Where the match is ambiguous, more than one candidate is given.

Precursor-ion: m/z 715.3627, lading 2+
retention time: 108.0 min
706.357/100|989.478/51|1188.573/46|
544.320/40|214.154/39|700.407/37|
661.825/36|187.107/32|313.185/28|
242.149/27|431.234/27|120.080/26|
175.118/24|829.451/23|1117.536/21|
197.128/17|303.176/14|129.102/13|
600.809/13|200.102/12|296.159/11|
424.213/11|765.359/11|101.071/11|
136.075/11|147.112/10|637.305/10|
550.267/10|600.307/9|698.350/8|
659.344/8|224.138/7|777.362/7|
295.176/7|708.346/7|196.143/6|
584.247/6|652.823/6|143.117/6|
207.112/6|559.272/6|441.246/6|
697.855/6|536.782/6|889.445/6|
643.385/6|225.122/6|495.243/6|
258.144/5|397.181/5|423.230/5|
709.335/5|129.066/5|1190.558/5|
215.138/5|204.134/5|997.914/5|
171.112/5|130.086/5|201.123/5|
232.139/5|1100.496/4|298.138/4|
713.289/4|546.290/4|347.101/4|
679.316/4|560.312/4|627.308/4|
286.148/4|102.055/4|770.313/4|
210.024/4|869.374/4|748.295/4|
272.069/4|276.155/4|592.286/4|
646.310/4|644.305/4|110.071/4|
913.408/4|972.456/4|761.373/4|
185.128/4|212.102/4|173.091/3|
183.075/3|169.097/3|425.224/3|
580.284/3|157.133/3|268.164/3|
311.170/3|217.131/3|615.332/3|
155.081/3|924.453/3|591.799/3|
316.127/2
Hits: {"QLAQC[+57.0215]EGVLQQR": "99%"}
PTMs: carbamidomethylation on C5 | Chemical formula: C58H100N20O20S | Precursor mass error: -2.4 ppm | Bond coverage: 10 of 11 | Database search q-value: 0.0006 | Stretches of unproven order: Q1-L2
Assignments:
101.071,a1
102.055,imm. E
157.133,int LA-CO
175.118,y1
185.128,int LA
200.102,int AQ
214.154,a2
224.138,b2-H2O
225.122,b2-NH3
242.149,b2
286.148,y2-NH3
295.176,b3-H2O
296.159,b3-NH3
303.176,y2
313.185,b3
347.101,int C[+57.0215]EG
423.230,b4-H2O
424.213,b4-NH3
431.234,y3
441.246,b4
495.243,y8++
544.320,y4
550.267,y9-H2O++
559.272,y9++
584.247,b5-NH3
643.385,y5
700.407,y6
706.357,precursor-H2O++
713.289,b6-NH3
770.313,b7-NH3
829.451,y7
869.374,b8-NH3
972.456,y8-NH3
989.478,y8
1117.536,y9
1188.573,y10

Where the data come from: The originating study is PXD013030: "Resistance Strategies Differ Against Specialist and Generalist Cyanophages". Recorded for this sample: organism: Synechococcus; treatment: cyanophage infection. Cleavage enzyme: trypsin. Recorded with HCD fragmentation (instrument: Q Exactive).